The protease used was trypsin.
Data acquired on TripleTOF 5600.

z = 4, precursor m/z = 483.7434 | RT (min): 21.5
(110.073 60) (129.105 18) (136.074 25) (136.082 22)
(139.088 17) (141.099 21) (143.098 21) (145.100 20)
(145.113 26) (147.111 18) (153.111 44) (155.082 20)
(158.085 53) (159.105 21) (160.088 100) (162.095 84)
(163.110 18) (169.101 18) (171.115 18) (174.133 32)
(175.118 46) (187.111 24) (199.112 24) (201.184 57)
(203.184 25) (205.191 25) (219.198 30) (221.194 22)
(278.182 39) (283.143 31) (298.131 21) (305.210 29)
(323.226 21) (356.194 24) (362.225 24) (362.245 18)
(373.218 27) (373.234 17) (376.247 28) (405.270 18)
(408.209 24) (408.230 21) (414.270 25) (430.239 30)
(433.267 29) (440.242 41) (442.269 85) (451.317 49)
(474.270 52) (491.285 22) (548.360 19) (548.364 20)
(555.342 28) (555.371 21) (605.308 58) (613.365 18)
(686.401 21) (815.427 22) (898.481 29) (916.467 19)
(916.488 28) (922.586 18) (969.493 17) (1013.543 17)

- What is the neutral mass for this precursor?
  1930.944 Da, calculated as (m/z − 1.00728) × 4.

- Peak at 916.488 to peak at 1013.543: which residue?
  They sit 97.055 apart, and that matches proline (P) (residue mass 97.053).

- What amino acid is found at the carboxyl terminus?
  The residue is arginine (R).

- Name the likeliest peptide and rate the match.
  [iTRAQ8plex]-HLMETPANEMTPTR, probability 99%

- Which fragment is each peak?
  b1: 442.269
imm(H): 110.073
y5: 605.308
y4: 474.270
y1: 175.118
b2²⁺: 278.182
b5-H2O: 898.481
b5: 916.488
y3: 373.218
a1: 414.270
y3²⁺: 187.111
y3-NH3: 356.194
b4: 815.427
b4²⁺: 408.230
b3: 686.401
b6: 1013.543